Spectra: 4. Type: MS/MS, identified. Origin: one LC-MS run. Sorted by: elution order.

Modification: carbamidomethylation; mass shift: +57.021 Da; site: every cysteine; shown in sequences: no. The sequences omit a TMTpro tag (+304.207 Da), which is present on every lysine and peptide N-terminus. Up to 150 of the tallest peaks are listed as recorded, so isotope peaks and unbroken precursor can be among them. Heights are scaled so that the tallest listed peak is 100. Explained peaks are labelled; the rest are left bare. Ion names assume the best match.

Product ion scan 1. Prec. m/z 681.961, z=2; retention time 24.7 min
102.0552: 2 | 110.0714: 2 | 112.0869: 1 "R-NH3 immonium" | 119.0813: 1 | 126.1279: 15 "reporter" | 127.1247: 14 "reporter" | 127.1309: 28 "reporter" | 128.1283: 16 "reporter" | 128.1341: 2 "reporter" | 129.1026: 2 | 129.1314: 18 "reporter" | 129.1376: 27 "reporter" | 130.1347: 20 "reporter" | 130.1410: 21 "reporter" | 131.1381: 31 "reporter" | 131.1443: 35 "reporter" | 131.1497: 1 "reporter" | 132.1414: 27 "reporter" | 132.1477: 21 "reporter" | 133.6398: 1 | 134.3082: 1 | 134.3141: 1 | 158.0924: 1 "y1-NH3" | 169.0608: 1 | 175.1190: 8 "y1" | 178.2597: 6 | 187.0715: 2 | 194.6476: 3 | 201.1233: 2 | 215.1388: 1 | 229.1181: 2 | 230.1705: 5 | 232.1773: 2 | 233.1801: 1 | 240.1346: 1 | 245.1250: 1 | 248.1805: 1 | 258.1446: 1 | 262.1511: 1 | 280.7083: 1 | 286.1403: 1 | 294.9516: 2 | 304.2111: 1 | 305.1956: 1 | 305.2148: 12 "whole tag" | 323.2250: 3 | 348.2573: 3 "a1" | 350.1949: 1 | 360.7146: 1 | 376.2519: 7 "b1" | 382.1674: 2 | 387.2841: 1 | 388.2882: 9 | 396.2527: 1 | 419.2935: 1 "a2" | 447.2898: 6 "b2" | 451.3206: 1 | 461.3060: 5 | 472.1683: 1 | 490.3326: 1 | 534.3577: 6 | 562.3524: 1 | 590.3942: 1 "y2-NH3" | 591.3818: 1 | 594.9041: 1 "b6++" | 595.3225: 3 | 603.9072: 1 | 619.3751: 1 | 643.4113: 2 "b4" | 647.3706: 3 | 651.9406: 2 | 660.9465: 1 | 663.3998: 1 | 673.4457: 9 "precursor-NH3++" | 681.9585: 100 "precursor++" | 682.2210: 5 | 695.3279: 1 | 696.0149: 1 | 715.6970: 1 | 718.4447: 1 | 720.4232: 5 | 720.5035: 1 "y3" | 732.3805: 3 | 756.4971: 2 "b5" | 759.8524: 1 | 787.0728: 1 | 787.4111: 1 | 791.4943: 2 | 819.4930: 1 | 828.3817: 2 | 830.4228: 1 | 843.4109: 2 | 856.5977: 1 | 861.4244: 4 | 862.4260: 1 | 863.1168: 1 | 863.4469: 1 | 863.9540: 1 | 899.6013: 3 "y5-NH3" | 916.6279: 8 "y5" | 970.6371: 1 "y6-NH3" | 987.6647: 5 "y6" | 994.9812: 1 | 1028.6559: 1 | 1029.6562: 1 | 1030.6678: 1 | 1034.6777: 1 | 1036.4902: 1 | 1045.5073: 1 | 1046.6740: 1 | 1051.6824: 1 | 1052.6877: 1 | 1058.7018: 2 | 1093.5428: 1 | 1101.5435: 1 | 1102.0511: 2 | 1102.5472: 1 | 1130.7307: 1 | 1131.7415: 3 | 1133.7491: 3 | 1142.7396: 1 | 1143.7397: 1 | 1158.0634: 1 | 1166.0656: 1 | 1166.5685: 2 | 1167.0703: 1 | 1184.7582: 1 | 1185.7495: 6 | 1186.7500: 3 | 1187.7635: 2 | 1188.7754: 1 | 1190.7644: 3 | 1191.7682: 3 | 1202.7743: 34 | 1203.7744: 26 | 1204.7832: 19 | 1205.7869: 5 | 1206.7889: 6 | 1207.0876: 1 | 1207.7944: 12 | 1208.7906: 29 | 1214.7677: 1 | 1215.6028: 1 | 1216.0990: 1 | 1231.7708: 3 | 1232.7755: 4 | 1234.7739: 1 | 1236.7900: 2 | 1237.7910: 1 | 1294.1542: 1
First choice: AAPVIKR
Estimated confidence: 0.99
Close rivals: n/a
Modified residues: only the fixed ones | Chemical formula: C50[13C]14H113N13[15N]4O14 | Matched intensity: 58% | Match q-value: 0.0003 | Protein match: Titin (Ttn, A2ASS6)

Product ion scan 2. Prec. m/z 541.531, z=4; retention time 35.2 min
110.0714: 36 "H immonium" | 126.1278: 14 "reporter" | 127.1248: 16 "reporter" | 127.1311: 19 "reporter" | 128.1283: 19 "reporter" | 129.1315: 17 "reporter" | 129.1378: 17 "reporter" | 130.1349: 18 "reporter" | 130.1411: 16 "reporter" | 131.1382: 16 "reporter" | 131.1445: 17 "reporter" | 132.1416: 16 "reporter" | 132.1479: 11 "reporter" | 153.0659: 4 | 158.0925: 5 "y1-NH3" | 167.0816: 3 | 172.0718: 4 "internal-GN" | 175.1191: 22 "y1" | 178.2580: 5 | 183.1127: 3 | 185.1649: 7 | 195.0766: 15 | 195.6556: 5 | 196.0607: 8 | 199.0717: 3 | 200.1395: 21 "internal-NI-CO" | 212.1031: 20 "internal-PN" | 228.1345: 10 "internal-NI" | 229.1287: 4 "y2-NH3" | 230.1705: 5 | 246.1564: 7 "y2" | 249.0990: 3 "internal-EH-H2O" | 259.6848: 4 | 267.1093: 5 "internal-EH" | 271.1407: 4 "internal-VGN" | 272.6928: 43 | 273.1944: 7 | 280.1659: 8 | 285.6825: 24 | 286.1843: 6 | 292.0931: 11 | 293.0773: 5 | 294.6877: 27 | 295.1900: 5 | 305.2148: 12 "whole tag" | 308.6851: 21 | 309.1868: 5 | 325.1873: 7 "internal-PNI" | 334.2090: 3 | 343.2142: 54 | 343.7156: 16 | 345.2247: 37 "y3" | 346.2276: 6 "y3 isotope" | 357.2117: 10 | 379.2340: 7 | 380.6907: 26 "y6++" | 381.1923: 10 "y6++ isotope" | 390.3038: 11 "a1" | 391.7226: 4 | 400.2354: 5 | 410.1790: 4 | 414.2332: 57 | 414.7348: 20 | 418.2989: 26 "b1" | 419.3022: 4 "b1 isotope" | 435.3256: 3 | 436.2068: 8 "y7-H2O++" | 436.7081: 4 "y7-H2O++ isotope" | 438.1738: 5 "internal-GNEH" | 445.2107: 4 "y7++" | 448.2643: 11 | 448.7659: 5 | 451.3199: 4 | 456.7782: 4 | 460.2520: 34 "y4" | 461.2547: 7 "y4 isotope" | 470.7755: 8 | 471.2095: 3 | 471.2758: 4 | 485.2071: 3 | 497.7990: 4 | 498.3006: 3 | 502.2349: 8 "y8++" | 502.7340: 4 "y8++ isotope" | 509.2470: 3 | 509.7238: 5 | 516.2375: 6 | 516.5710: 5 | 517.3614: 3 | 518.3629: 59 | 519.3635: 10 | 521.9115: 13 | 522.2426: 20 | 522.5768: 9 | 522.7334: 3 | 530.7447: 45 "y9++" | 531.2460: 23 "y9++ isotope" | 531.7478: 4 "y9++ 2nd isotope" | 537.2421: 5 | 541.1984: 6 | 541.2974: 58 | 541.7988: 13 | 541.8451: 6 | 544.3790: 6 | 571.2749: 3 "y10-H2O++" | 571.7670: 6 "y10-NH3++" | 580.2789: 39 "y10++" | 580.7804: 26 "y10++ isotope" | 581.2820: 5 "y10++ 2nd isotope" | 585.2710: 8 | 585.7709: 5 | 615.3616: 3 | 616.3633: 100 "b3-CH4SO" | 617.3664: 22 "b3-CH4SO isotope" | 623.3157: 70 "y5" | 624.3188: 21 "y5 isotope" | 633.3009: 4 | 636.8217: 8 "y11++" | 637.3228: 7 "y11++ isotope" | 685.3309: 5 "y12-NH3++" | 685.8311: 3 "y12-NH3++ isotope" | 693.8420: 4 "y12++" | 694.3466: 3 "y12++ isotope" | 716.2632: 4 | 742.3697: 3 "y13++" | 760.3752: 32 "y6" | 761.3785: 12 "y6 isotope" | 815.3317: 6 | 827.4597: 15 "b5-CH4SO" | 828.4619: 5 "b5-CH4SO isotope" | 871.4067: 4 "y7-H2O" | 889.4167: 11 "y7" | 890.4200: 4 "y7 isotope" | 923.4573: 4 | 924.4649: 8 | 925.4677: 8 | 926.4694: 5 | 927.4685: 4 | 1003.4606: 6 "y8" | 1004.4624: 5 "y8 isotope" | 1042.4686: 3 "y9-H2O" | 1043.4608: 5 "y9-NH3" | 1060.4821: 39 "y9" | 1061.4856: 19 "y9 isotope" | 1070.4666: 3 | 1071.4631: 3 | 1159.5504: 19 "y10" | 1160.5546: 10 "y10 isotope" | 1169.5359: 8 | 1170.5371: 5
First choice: IM(ox)DPNIVGNEHYDVAR
Estimated confidence: 0.90
Close rivals: n/a
Modified residues: oxidation on M2 | Chemical formula: C87[13C]7H148N24[15N]2O30S | Matched intensity: 60% | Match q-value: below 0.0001 | Protein match: ATP synthase F(1) complex catalytic subunit beta, mitochondrial (Atp5f1b, P56480)

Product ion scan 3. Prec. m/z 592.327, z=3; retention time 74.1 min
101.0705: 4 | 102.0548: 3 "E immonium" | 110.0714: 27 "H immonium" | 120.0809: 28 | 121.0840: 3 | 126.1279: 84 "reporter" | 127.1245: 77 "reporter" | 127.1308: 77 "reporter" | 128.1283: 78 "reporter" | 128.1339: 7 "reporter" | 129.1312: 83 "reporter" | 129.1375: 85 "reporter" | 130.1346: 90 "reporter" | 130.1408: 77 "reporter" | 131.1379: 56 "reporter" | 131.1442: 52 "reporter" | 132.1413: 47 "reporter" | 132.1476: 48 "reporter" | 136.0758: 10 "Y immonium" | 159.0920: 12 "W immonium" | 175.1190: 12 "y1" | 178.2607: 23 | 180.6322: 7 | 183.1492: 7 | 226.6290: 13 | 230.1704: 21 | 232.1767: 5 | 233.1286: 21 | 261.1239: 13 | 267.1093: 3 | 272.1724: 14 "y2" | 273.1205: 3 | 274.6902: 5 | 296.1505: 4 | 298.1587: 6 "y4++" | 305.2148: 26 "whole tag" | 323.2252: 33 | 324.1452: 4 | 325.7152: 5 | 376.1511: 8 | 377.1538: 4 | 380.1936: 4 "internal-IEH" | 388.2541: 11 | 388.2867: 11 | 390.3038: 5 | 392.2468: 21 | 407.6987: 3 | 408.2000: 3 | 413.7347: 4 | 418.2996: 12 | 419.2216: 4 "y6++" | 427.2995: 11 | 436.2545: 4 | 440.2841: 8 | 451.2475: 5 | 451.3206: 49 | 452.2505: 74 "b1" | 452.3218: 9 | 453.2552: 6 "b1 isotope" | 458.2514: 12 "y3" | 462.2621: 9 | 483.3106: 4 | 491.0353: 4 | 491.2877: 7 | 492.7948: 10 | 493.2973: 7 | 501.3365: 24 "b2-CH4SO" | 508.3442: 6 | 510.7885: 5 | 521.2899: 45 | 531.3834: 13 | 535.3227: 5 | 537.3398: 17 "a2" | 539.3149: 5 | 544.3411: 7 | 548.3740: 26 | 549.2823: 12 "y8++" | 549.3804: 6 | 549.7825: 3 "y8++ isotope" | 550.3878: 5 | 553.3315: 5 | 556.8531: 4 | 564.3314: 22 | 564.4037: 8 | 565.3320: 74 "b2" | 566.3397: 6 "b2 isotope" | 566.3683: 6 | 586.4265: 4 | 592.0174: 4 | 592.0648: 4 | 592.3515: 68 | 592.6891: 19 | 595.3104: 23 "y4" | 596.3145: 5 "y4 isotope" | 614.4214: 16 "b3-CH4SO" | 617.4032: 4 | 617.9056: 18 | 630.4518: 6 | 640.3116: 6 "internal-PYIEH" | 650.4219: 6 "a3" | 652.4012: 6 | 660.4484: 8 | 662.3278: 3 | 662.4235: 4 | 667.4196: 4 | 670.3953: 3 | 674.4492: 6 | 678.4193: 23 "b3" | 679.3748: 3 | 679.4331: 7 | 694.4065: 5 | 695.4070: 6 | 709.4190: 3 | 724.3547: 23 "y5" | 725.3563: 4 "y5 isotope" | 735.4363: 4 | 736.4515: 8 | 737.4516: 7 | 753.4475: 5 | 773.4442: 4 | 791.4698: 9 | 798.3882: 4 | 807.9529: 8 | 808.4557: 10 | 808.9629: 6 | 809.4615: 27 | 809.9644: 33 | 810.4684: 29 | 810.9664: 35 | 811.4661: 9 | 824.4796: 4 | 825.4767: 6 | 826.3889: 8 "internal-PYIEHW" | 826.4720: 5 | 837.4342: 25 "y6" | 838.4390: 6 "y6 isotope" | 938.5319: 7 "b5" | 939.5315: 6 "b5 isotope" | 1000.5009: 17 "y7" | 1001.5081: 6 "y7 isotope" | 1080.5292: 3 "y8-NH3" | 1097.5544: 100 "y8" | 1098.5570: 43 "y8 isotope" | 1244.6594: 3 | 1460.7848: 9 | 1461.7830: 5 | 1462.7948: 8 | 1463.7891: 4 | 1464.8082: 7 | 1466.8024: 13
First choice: M(ox)LIPYIEHWPR
Estimated confidence: 0.99
Close rivals: n/a
Modified residues: oxidation on M1 | Chemical formula: C78[13C]7H128N18[15N]2O19S | Matched intensity: 60% | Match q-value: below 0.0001 | Protein match: Ubiquinone biosynthesis protein COQ9, mitochondrial (Coq9, Q8K1Z0)

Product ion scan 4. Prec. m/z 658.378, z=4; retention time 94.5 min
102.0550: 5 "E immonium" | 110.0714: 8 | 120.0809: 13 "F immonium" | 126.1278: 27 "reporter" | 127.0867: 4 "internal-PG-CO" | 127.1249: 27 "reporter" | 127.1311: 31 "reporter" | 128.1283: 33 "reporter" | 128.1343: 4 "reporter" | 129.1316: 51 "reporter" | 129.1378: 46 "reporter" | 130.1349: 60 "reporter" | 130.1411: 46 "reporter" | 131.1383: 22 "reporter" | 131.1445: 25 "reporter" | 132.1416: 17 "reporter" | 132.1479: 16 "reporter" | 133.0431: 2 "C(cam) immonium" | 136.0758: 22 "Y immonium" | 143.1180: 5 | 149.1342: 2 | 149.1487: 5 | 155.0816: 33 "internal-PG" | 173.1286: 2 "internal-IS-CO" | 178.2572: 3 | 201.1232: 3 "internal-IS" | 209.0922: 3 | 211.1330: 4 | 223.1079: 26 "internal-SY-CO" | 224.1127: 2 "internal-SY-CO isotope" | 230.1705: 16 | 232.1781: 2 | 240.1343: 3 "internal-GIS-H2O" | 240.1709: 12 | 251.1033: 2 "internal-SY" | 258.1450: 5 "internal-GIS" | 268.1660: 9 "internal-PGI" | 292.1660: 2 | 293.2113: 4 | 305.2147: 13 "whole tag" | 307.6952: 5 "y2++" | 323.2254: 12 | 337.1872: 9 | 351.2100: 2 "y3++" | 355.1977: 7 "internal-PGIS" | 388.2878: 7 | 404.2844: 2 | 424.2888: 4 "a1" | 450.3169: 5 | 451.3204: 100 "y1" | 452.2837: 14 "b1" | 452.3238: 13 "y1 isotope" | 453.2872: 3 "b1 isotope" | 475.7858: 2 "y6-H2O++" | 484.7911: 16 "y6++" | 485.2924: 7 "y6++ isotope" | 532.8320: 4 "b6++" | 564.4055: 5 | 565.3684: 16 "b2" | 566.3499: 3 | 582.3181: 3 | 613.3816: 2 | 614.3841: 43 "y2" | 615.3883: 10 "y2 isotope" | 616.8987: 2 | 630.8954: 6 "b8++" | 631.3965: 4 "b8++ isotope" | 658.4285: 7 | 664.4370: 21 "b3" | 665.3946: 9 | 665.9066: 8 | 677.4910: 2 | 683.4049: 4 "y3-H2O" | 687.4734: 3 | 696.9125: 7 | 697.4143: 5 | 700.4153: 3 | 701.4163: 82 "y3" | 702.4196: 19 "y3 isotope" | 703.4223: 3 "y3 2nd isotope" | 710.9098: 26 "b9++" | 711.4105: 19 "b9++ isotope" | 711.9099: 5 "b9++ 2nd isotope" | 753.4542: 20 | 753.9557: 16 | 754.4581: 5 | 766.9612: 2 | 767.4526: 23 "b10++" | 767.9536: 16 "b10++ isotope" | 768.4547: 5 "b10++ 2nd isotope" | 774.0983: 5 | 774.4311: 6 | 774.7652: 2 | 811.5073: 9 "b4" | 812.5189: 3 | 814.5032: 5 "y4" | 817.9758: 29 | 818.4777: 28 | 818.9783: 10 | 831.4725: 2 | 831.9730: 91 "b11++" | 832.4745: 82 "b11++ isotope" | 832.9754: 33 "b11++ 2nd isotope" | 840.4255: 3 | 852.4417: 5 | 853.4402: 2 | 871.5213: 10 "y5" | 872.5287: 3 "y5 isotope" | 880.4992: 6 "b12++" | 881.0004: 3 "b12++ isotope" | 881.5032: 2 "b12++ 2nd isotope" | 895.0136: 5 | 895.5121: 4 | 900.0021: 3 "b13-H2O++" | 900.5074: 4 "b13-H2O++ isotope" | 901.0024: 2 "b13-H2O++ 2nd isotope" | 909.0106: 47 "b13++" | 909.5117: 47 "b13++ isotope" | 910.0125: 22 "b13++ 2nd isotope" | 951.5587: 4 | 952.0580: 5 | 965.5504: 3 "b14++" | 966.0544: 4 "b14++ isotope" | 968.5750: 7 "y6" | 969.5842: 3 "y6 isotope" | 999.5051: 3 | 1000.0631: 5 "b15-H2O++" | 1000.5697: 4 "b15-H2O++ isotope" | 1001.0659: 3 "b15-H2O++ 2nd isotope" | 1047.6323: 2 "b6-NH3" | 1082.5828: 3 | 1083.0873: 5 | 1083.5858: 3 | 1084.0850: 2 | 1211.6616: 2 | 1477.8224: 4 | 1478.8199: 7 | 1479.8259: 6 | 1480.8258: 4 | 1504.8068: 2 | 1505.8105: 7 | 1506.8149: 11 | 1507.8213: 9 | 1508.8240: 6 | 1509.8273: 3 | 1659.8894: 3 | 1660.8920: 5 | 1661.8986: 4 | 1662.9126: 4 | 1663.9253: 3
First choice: FLVFPRPVCLEPGISYK
Estimated confidence: 0.90
Close rivals: n/a
Modified residues: only the fixed ones | Chemical formula: C113[13C]14H198N24[15N]4O29S | Matched intensity: 77% | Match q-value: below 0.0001 | Protein match: Laminin subunit beta-2 (Lamb2, Q61292)

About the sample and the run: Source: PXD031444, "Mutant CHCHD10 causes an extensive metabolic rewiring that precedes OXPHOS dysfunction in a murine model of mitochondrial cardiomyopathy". The sample material stems from Mus musculus. Sample details: material: heart. Digestion enzyme: trypsin. Acquired on Orbitrap Fusion Lumos with HCD.